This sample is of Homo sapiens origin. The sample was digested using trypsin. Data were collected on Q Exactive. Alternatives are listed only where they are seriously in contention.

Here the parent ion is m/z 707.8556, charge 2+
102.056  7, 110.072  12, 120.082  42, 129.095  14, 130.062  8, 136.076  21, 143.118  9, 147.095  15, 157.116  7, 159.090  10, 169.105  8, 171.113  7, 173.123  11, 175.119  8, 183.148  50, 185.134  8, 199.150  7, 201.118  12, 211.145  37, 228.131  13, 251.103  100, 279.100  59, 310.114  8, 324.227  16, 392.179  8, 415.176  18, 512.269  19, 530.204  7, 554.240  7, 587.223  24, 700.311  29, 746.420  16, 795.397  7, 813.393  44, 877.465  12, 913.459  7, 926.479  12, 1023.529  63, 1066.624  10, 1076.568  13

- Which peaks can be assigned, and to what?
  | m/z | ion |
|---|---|
| 415.176 | y3 |
| 530.204 | y4 |
| 587.223 | y5 |
| 700.311 | y6 |
| 813.393 | y7 |
| 926.479 | y8 |
| 1023.529 | y9 |
| 512.269 | y9++ |
| 279.100 | b2 |
| 392.179 | b3 |
| 251.103 | a2 |
| 143.118 | internal LG-CO |
| 171.113 | internal LG |
| 183.148 | internal LP-CO |
| 211.145 | internal LP |
| 310.114 | internal GDH |
| 324.227 | internal LPI |
| 110.072 | Imm-H |
| 136.076 | Imm-Y |

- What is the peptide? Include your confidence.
  DYLPILLGDHMQ [confident, 99%]

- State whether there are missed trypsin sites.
  None were missed.

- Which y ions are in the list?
  y3, y4, y5, y6, y7, y8 and y9.

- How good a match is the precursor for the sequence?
  The calculated m/z is 707.8554, so the error is +0.3 ppm.